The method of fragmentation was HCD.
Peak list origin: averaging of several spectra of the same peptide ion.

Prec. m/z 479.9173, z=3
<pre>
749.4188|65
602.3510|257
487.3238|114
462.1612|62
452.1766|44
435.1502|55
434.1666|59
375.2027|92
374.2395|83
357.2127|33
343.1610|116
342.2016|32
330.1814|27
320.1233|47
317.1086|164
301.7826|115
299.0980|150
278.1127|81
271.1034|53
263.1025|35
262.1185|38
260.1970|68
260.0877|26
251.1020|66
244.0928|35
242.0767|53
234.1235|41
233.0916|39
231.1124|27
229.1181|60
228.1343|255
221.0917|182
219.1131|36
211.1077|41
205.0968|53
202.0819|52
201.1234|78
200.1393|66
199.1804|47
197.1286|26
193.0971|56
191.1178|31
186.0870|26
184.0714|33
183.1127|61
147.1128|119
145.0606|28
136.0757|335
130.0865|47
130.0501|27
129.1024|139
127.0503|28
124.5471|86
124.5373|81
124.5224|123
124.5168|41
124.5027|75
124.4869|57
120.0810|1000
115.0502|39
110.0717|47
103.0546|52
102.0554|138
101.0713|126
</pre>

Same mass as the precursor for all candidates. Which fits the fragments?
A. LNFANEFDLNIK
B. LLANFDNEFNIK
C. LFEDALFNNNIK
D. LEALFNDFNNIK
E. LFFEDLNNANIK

Chosen: A (LNFANEFDLNIK). Count of matched b and y ions: 8 for A, 3 for B, 5 for C, 3 for D and 3 for E.

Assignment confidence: secure, 99%
Assignments: 102.0554 (imm E); 120.0810 (imm F); 129.1024 (y1-H2O); 130.0865 (y1-NH3); 147.1128 (y1); 200.1393 (a2); 211.1077 (b2-NH3); 228.1343 (b2); 260.1970 (y2); 343.1610 (int(DLN)); 357.2127 (y3-NH3); 374.2395 (y3); 375.2027 (b3); 487.3238 (y4); 602.3510 (y5); 749.4188 (y6)